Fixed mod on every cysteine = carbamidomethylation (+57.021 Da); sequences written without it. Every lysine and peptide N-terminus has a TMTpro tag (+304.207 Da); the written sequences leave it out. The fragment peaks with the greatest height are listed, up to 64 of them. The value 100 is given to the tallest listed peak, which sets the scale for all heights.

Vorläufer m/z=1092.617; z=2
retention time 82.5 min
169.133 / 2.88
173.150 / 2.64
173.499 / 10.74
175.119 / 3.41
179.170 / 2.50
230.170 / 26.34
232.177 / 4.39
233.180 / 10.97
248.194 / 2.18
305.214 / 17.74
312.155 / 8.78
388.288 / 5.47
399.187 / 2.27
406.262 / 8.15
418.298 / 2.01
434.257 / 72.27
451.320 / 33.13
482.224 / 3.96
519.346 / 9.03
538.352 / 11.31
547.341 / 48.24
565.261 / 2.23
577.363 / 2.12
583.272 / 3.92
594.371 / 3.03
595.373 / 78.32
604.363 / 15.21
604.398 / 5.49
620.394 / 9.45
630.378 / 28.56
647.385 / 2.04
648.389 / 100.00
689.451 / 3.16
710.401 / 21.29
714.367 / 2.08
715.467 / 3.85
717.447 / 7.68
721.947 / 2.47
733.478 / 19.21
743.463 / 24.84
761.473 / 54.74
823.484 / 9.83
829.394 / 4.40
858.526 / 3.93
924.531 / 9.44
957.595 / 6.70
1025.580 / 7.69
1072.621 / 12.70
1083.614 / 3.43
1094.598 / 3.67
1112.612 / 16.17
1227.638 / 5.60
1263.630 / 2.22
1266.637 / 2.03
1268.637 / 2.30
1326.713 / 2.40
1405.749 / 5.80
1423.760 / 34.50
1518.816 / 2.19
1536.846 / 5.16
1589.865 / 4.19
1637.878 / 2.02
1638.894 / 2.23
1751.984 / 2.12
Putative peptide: ELTLPVDSTTLDGSK
Match probability: 0.99
Formula: C83[13C]14H164N18[15N]4O33
Calculated mass: 2183.2182 Da
Share of listed intensity explained: 83%
Bonds covered: 14 of 14
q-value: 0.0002
Residues whose order the peaks leave open: none
Interpreted peaks:
intact tag	305.214
int(PVD)	312.155
int(PVDS)	399.187
a1	406.262
b1	434.257
y1	451.320
a2	519.346
y2	538.352
b2	547.341
y3-H2O	577.363
y3	595.373
a3	620.394
b3-H2O	630.378
b3	648.389
y4	710.401
a4	733.478
b4-H2O	743.463
b4	761.473
y5	823.484
b5	858.526
y6	924.531
b6	957.595
y7	1025.580
b7	1072.621
prec-H2O++	1083.614
y8-H2O	1094.598
y8	1112.612
y9	1227.638
y10	1326.713
y11-H2O	1405.749
y11	1423.760
y12	1536.846
b12	1589.865
y13	1637.878
y13 isotope	1638.894

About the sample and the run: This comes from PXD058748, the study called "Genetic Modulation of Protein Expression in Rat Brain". Organism: Rattus norvegicus. Conditions of this sample: material: whole brain. The digest was prepared with trypsin. Fragment spectra were generated by HCD and measured on Orbitrap Fusion.